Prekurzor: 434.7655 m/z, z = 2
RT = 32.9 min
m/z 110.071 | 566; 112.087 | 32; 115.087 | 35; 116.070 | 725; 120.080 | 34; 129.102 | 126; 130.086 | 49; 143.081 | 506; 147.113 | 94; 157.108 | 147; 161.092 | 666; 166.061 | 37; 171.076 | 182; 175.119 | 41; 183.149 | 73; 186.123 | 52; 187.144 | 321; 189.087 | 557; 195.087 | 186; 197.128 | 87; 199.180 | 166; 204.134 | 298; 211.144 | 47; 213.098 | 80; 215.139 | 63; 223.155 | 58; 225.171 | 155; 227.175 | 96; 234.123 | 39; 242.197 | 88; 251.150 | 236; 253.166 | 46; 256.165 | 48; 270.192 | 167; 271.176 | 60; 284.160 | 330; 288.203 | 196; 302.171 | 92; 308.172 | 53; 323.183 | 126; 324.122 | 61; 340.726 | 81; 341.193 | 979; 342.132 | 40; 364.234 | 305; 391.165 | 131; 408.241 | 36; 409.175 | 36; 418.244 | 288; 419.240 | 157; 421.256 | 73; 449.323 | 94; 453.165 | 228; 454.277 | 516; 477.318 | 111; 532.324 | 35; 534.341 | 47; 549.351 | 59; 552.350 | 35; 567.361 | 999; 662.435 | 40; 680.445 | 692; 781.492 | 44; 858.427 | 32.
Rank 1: TSLLLHGK 98%
Modifications: none; Calculated mass: 867.5178 Da; Mass error: -1.6 ppm; Intensity explained: 64%; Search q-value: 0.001; Source protein: Zinc finger protein 667 (ZNF667, A0AAA9TFK9); Species: Bos taurus; Precursor neutral mass: 867.516 Da; Residues whose order the peaks leave open: T1-S2
Peak annotations: 110.071: H immonium; 129.102: y1-H2O; 130.086: y1-NH3; 147.113: y1; 161.092: a2; 171.076: b2-H2O; 186.123: y2-H2O; 189.087: b2; 195.087: internal HG; 199.180: internal LL-CO; 204.134: y2; 223.155: internal LH-CO; 227.175: internal LL; 251.150: internal LH; 284.160: b3-H2O; 302.171: b3; 308.172: internal LHG; 323.183: y3-H2O; 340.726: y6++; 341.193: y3; 364.234: internal LLH; 421.256: internal LLHG; 454.277: y4; 477.318: internal LLLH; 567.361: y5; 680.445: y6

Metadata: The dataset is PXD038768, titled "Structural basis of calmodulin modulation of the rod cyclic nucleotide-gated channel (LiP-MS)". Organism: Bos taurus. Sample conditions: material: rod outer segment membranes. The enzyme used for digestion was trypsin. MS2 spectra: HCD, acquired on Orbitrap Exploris 480.